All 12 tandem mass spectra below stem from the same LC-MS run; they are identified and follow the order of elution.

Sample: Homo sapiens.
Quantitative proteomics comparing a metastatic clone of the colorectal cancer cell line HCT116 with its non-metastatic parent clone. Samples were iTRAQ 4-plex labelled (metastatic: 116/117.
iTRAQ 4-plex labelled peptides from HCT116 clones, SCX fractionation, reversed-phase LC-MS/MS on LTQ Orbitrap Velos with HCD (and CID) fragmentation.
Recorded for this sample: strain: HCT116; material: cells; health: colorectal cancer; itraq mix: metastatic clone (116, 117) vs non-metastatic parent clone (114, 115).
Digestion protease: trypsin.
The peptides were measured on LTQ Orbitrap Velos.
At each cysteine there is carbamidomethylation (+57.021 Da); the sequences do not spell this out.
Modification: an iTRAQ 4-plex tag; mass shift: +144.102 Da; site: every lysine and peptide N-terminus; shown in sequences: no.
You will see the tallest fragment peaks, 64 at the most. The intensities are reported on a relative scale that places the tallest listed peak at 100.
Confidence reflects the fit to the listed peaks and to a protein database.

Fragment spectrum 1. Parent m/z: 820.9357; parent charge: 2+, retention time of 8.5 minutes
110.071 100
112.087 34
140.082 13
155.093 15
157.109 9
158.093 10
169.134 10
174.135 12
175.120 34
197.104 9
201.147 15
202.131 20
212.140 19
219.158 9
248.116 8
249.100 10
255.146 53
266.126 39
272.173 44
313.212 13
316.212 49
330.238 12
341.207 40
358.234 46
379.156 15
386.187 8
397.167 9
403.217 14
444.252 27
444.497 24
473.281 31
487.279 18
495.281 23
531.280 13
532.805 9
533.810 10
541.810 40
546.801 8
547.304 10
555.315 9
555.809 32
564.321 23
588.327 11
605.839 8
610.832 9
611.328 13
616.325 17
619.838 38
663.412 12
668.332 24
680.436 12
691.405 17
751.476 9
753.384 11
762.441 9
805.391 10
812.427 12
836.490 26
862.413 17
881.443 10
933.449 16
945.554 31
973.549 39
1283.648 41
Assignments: 175.120 is y_1 | 272.173 is y_2 | 403.217 is y_3 | 668.332 is y_5 | 805.391 is y_6 | 862.413 is y_7 | 933.449 is y_8 | 1283.648 is y_12 | 202.131 is b_1 | 358.234 is b_2 | 836.490 is b_8 | 973.549 is b_9 | 487.279 is b_9^2+ | 555.809 is b_10^2+ | 619.838 is b_11^2+ | 157.109 is y_1-H2O | 158.093 is y_1-NH3 | 255.146 is y_2-NH3 | 386.187 is y_3-NH3 | 341.207 is b_2-NH3 | 495.281 is b_4-NH3 | 691.405 is b_6-NH3 | 762.441 is b_7-NH3 | 546.801 is b_10-H2O^2+ | 610.832 is b_11-H2O^2+ | 611.328 is b_11-NH3^2+ | 174.135 is a_1 | 330.238 is a_2 | 945.554 is a_9 | 812.427 is precursor-NH3^2+ | 266.126 is internal-HQ | 397.167 is internal-HQM | 110.071 is Imm-H | 112.087 is Imm-R-NH3 | 547.304 is b_10-H2O^2+ iso1
Rank 1: GRPGPVAGHHQMPR
Confidence in the match: high
Other possibilities: none
Modifications: only the fixed ones
Elemental formula: C67[13C]3H113N26[15N]O17S
Protein's organism: Homo sapiens

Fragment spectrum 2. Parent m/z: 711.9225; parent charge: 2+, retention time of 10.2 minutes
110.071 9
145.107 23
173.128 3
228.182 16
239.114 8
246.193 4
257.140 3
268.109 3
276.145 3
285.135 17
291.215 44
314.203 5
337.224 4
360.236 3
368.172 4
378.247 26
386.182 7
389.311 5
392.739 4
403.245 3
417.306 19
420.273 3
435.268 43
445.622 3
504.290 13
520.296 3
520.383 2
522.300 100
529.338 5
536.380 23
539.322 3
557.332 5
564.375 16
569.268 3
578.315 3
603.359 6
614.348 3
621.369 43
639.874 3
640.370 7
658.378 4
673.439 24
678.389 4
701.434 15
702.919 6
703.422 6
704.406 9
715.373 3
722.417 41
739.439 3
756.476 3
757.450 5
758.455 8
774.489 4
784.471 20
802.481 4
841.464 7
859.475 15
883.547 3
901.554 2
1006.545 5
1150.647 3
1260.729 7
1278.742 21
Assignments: 291.215 is y_1 | 378.247 is y_2 | 435.268 is y_3 | 522.300 is y_4 | 621.369 is y_5 | 722.417 is y_6 | 859.475 is y_7 | 1006.545 is y_8 | 417.306 is b_1 | 564.375 is b_2 | 701.434 is b_3 | 802.481 is b_4 | 901.554 is b_5 | 360.236 is y_2-H2O | 504.290 is y_4-H2O | 603.359 is y_5-H2O | 704.406 is y_6-H2O | 841.464 is y_7-H2O | 784.471 is b_4-H2O | 392.739 is b_4-H2O^2+ | 883.547 is b_5-H2O | 389.311 is a_1 | 536.380 is a_2 | 673.439 is a_3 | 774.489 is a_4 | 702.919 is precursor-H2O^2+ | 239.114 is internal-HT | 257.140 is internal-FH-CO | 285.135 is internal-FH | 368.172 is internal-FHT-H2O | 386.182 is internal-FHT | 110.071 is Imm-H | 145.107 is tag ion | 703.422 is precursor-H2O^2+ iso1
Rank 1: KFHTVSGSK
Confidence in the match: high
Other possibilities: none
Modifications: only the fixed ones
Elemental formula: C56[13C]9H107N16[15N]3O16
Protein's organism: Homo sapiens

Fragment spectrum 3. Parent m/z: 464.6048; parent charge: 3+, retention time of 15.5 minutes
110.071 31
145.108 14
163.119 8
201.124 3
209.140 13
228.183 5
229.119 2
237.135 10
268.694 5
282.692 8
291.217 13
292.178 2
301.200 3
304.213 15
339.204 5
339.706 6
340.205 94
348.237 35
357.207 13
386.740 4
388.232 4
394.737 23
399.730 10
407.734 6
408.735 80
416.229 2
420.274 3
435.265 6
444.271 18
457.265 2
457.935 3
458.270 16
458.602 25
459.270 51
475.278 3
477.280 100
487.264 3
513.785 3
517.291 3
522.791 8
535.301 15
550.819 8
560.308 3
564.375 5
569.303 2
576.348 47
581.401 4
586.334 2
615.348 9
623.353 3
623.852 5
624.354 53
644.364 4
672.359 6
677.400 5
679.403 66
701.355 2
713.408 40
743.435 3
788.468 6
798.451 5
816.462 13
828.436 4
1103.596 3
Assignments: 291.217 is y_1 | 348.237 is y_2 | 477.280 is y_3 | 576.348 is y_4 | 713.408 is y_5 | 357.207 is y_5^2+ | 828.436 is y_6 | 550.819 is y_7^2+ | 292.178 is b_1 | 564.375 is b_2 | 282.692 is b_2^2+ | 679.403 is b_3 | 340.205 is b_3^2+ | 816.462 is b_4 | 408.735 is b_4^2+ | 458.270 is b_5^2+ | 522.791 is b_6^2+ | 459.270 is y_3-H2O | 798.451 is b_4-H2O | 399.730 is b_4-H2O^2+ | 513.785 is b_6-H2O^2+ | 788.468 is a_4 | 458.602 is precursor-H2O^3+ | 201.124 is internal-VE-CO | 209.140 is internal-HV-CO | 229.119 is internal-VE | 237.135 is internal-HV | 388.232 is internal-KD | 624.354 is internal-KDHV | 110.071 is Imm-H | 145.108 is tag ion
Rank 1: FKDHVEGK
Confidence in the match: high
Other possibilities: none
Modifications: only the fixed ones
Elemental formula: C55[13C]9H102N15[15N]3O16
Protein's organism: Homo sapiens

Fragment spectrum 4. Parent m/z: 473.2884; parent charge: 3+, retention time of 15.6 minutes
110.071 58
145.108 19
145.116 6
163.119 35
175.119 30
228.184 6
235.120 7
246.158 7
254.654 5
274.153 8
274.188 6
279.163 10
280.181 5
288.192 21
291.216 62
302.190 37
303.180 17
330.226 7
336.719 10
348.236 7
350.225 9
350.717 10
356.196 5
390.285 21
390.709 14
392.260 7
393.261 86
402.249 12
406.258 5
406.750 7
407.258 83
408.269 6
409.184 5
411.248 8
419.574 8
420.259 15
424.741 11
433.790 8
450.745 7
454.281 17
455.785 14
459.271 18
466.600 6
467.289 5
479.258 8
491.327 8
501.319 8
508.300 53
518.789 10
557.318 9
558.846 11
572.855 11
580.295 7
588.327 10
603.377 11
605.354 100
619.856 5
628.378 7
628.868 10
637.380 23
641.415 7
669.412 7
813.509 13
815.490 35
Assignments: 175.119 is y_1 | 274.188 is y_2 | 411.248 is y_3 | 508.300 is y_4 | 254.654 is y_4^2+ | 605.354 is y_5 | 303.180 is y_5^2+ | 815.490 is y_7 | 274.153 is b_1 | 603.377 is b_3 | 302.190 is b_3^2+ | 350.717 is b_4^2+ | 813.509 is b_5 | 407.258 is b_5^2+ | 455.785 is b_6^2+ | 588.327 is y_5-NH3 | 246.158 is a_1 | 467.289 is precursor-H2O^3+ | 235.120 is internal-PH | 330.226 is internal-GK | 110.071 is Imm-H | 145.108 is tag ion
Rank 1: EGKPLPPHVR
Confidence in the match: high
Other possibilities: none
Modifications: only the fixed ones
Elemental formula: C59[13C]6H108N18[15N]2O15
Protein's organism: Homo sapiens

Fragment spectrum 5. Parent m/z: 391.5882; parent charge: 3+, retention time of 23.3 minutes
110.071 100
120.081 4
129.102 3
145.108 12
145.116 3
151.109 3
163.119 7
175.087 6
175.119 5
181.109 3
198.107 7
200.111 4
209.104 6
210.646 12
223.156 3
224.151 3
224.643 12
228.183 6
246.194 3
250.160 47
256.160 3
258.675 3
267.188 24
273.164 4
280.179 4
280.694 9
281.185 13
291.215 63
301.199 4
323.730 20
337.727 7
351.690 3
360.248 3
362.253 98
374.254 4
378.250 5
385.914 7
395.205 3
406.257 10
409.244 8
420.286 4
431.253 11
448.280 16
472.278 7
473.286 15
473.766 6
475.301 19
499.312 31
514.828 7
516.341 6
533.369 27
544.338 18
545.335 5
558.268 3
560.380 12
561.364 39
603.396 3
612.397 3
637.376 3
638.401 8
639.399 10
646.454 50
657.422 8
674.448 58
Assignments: 291.215 is y_1 | 362.253 is y_2 | 499.312 is y_3 | 250.160 is y_3^2+ | 612.397 is y_4 | 151.109 is b_1^2+ | 448.280 is b_2 | 224.643 is b_2^2+ | 561.364 is b_3 | 281.185 is b_3^2+ | 674.448 is b_4 | 337.727 is b_4^2+ | 406.257 is b_5^2+ | 431.253 is b_2-NH3 | 544.338 is b_3-NH3 | 657.422 is b_4-NH3 | 420.286 is a_2 | 533.369 is a_3 | 646.454 is a_4 | 385.914 is precursor-NH3^3+ | 181.109 is internal-HA-CO | 209.104 is internal-HA | 110.071 is Imm-H | 120.081 is Imm-F | 145.108 is tag ion | 545.335 is b_3-NH3 iso1
Rank 1: RFILHAK
Confidence in the match: high
Other possibilities: none
Modifications: only the fixed ones
Elemental formula: C50[13C]6H93N15[15N]2O10
Protein's organism: Homo sapiens

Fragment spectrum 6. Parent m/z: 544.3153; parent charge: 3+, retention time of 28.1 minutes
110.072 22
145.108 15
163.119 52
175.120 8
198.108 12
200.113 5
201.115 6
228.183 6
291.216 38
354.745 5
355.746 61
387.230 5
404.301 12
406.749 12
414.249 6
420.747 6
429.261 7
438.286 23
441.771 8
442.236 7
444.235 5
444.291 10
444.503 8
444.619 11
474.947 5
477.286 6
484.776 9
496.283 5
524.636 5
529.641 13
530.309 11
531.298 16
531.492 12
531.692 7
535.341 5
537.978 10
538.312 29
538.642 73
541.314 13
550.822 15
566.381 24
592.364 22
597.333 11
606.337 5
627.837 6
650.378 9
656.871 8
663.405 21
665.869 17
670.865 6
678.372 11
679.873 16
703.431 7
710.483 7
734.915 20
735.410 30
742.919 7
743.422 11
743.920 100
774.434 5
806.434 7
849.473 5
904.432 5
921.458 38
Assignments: 291.216 is y_1 | 438.286 is y_2 | 710.483 is y_3 | 355.746 is y_3^2+ | 441.771 is y_5^2+ | 477.286 is y_6^2+ | 550.822 is y_7^2+ | 665.869 is y_9^2+ | 531.298 is b_3 | 678.372 is b_4 | 806.434 is b_6 | 921.458 is b_7 | 597.333 is b_8^2+ | 670.865 is b_9^2+ | 606.337 is y_8-H2O^2+ | 904.432 is b_7-NH3 | 650.378 is a_4 | 538.312 is precursor-H2O^3+ | 538.642 is precursor-NH3^3+ | 145.108 is tag ion
Rank 1: RTEFAGDKFK
Confidence in the match: high
Other possibilities: none
Modifications: only the fixed ones
Elemental formula: C66[13C]9H119N18[15N]3O19
Protein's organism: Homo sapiens

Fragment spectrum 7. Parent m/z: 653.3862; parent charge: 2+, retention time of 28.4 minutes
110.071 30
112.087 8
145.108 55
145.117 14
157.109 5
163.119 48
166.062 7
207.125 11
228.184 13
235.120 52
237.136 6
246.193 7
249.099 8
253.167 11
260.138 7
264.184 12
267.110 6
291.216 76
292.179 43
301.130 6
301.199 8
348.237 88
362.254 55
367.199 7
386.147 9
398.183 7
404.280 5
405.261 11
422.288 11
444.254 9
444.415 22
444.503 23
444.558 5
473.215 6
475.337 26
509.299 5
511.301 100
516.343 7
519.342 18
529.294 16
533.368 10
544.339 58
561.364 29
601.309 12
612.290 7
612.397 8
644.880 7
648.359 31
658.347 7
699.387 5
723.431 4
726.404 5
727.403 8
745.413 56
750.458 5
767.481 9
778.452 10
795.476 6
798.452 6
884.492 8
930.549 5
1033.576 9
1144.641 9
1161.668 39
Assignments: 291.216 is y_1 | 348.237 is y_2 | 511.301 is y_3 | 648.359 is y_4 | 745.413 is y_5 | 292.179 is b_1 | 405.261 is b_2 | 561.364 is b_3 | 795.476 is b_5 | 884.492 is y_6-NH3 | 544.339 is b_3-NH3 | 778.452 is b_5-NH3 | 264.184 is a_1 | 533.368 is a_3 | 767.481 is a_5 | 644.880 is precursor-NH3^2+ | 207.125 is internal-PH-CO | 235.120 is internal-PH | 301.130 is internal-HY | 398.183 is internal-PHY | 110.071 is Imm-H | 112.087 is Imm-R-NH3 | 145.108 is tag ion
Rank 1: FLRPHYGK
Confidence in the match: high
Other possibilities: none
Modifications: only the fixed ones
Elemental formula: C57[13C]6H96N16[15N]2O12
Protein's organism: Homo sapiens

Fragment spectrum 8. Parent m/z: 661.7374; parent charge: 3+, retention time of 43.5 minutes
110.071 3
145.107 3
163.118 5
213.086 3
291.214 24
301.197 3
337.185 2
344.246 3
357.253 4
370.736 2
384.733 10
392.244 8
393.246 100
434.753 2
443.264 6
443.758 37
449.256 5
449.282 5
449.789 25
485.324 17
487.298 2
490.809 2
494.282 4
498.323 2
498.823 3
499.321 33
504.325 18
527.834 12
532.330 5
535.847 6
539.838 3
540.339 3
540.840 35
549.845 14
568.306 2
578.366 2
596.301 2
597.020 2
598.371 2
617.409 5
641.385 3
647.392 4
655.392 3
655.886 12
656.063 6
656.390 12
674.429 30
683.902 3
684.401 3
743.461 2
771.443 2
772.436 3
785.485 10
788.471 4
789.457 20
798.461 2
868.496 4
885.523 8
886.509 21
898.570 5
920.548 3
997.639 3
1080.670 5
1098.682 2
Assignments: 291.214 is y_1 | 504.325 is y_3 | 617.409 is y_4 | 674.429 is y_5 | 788.471 is y_6 | 885.523 is y_7 | 443.264 is y_7^2+ | 785.485 is b_4 | 393.246 is b_4^2+ | 898.570 is b_5 | 449.789 is b_5^2+ | 997.639 is b_6 | 499.321 is b_6^2+ | 1098.682 is b_7 | 549.845 is b_7^2+ | 598.371 is b_8^2+ | 655.392 is b_9^2+ | 683.902 is b_10^2+ | 487.298 is y_3-NH3 | 771.443 is y_6-NH3 | 868.496 is y_7-NH3 | 434.753 is y_7-NH3^2+ | 384.733 is b_4-NH3^2+ | 490.809 is b_6-NH3^2+ | 1080.670 is b_7-H2O | 540.840 is b_7-H2O^2+ | 656.063 is precursor-NH3^3+ | 213.086 is internal-PD | 145.107 is tag ion | 656.390 is precursor-NH3^3+ iso1 | 684.401 is b_10^2+ iso1
Rank 1: RKPDIVTPNGLNVK
Confidence in the match: high
Other possibilities: none
Modifications: only the fixed ones
Elemental formula: C80[13C]9H155N24[15N]3O23
Protein's organism: Homo sapiens

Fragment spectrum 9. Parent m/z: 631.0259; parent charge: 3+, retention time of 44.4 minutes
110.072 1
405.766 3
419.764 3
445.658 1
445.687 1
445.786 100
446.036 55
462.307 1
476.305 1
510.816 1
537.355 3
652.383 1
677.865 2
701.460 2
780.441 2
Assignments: 537.355 is y_3 | 652.383 is y_4 | 780.441 is y_6 | 701.460 is b_4 | 419.764 is b_5^2+ | 476.305 is b_6^2+ | 677.865 is b_10^2+ | 110.072 is Imm-H
Rank 1: GKLNHLCGADFVK
Confidence in the match: fairly high
Other possibilities: none
Modifications: only the fixed ones
Elemental formula: C76[13C]9H139N22[15N]3O21S
Protein's organism: Homo sapiens

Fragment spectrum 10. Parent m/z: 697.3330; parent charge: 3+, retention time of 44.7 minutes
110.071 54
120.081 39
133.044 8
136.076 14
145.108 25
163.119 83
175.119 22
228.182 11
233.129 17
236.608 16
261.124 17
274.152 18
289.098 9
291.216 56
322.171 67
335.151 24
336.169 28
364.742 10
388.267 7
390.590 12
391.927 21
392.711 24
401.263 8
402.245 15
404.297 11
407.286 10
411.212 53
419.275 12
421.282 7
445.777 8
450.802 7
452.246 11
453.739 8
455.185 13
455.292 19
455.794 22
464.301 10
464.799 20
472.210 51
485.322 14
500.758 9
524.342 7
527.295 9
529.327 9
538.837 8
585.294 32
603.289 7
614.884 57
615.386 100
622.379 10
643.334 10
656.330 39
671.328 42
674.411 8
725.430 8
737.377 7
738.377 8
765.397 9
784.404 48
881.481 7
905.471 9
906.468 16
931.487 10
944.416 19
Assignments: 175.119 is y_1 | 335.151 is y_2 | 472.210 is y_3 | 236.608 is y_3^2+ | 585.294 is y_4 | 656.330 is y_5 | 944.416 is y_7 | 274.152 is b_1 | 411.212 is b_2 | 671.328 is b_4 | 336.169 is b_4^2+ | 392.711 is b_5^2+ | 931.487 is b_6 | 455.185 is y_3-NH3 | 500.758 is b_7-H2O^2+ | 643.334 is a_4 | 233.129 is internal-PY-CO | 261.124 is internal-PY | 289.098 is internal-QC | 110.071 is Imm-H | 120.081 is Imm-F | 133.044 is Imm-C(cam) | 136.076 is Imm-Y | 145.108 is tag ion
Rank 1: EHPYLFSQCQAIHCR
Confidence in the match: high
Other possibilities: none
Modifications: only the fixed ones
Elemental formula: C88[13C]3H136N27[15N]O25S2
Protein's organism: Homo sapiens

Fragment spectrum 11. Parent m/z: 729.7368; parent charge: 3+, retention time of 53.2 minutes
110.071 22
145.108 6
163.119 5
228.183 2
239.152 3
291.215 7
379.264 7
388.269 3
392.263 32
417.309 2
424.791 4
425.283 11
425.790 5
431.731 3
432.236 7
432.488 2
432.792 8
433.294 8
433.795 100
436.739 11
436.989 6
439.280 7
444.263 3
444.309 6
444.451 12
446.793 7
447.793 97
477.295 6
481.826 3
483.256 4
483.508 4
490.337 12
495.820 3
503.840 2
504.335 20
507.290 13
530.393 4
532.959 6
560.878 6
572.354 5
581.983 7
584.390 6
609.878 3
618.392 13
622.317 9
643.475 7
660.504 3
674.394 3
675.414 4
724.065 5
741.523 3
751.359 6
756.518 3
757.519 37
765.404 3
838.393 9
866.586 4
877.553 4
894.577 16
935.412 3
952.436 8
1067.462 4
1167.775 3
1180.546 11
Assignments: 291.215 is y_1 | 392.263 is y_2 | 507.290 is y_3 | 622.317 is y_4 | 751.359 is y_5 | 838.393 is y_6 | 952.436 is y_7 | 1067.462 is y_8 | 1180.546 is y_9 | 417.309 is b_1 | 530.393 is b_2 | 643.475 is b_3 | 757.519 is b_4 | 379.264 is b_4^2+ | 894.577 is b_5 | 447.793 is b_5^2+ | 504.335 is b_6^2+ | 560.878 is b_7^2+ | 618.392 is b_8^2+ | 675.414 is b_9^2+ | 935.412 is y_7-NH3 | 877.553 is b_5-NH3 | 439.280 is b_5-NH3^2+ | 495.820 is b_6-NH3^2+ | 609.878 is b_8-NH3^2+ | 866.586 is a_5 | 724.065 is precursor-NH3^3+ | 110.071 is Imm-H | 145.108 is tag ion
Rank 1: KLLNHILDNSEDDTK
Confidence in the match: high
Other possibilities: none
Modifications: only the fixed ones
Elemental formula: C86[13C]9H159N24[15N]3O31
Protein's organism: Homo sapiens

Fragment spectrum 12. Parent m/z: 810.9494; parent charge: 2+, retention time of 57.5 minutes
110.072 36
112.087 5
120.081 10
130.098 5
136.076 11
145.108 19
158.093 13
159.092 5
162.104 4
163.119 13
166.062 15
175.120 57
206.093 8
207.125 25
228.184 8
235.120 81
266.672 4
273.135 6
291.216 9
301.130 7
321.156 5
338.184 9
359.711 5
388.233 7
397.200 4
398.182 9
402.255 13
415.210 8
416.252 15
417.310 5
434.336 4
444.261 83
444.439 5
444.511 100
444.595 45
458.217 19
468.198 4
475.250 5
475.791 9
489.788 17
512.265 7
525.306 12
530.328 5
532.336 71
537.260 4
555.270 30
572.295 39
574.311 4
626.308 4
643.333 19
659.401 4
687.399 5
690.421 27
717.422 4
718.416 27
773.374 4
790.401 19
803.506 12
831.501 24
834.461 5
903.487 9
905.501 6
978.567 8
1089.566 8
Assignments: 175.120 is y_1 | 338.184 is y_2 | 572.295 is y_4 | 643.333 is y_5 | 790.401 is y_6 | 903.487 is y_7 | 1089.566 is y_8 | 417.310 is b_1 | 532.336 is b_2 | 718.416 is b_3 | 831.501 is b_4 | 978.567 is b_5 | 489.788 is b_5^2+ | 525.306 is b_6^2+ | 158.093 is y_1-NH3 | 321.156 is y_2-NH3 | 458.217 is y_3-NH3 | 555.270 is y_4-NH3 | 626.308 is y_5-NH3 | 773.374 is y_6-NH3 | 690.421 is a_3 | 803.506 is a_4 | 207.125 is internal-PH-CO | 235.120 is internal-PH | 273.135 is internal-HY-CO | 301.130 is internal-HY | 398.182 is internal-PHY | 110.072 is Imm-H | 112.087 is Imm-R-NH3 | 120.081 is Imm-F | 136.076 is Imm-Y | 159.092 is Imm-W | 145.108 is tag ion
Rank 1: KDWLFAPHYR
Confidence in the match: high
Other possibilities: none
Modifications: only the fixed ones
Elemental formula: C73[13C]6H113N19[15N]2O16
Protein's organism: Homo sapiens